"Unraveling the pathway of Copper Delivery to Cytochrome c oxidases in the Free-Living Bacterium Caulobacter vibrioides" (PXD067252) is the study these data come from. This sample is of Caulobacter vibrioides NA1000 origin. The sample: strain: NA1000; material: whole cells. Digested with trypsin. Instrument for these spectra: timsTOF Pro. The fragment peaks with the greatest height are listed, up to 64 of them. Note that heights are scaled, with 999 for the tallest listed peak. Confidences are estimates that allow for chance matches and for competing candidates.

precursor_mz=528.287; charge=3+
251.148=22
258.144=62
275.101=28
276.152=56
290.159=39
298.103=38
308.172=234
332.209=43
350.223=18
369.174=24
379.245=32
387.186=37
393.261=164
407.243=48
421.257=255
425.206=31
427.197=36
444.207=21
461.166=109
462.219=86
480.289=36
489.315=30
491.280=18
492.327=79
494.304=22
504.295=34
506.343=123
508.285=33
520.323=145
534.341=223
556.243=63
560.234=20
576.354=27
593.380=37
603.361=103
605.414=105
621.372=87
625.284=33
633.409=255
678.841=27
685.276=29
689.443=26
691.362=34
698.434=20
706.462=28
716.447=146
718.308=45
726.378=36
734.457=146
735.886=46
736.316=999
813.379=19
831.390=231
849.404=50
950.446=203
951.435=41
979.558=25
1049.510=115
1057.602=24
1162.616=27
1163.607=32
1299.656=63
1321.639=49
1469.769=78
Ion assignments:
ion	m/z
y6	736.316
b4	421.257
b6	633.409
int LGH	308.172
y7-H2O	831.390
b5	534.341
y8	950.446
a4	393.261
b7-H2O	716.447
b7	734.457
a5	506.343
y9	1049.510
int Q(-nh3)YGE	461.166
a6	605.414
y4	462.219
y13	1469.769
y11	1299.656
y2-H2O	258.144
y2	276.152
y7	849.404
int GHLV	407.243
y6-H2O	718.308
y3-H2O	387.186
y13-H2O^2	726.378
y5	625.284
y7^2	425.206
a7	706.462
int Q(-nh3)Y	275.101
y12^2	678.841
y10	1162.616
y4-H2O	444.207
Potential peptides:
  LLGHLVTLQ(-nh3)YGEEK (prob. 0.75)
Observed mass: 1581.839 Da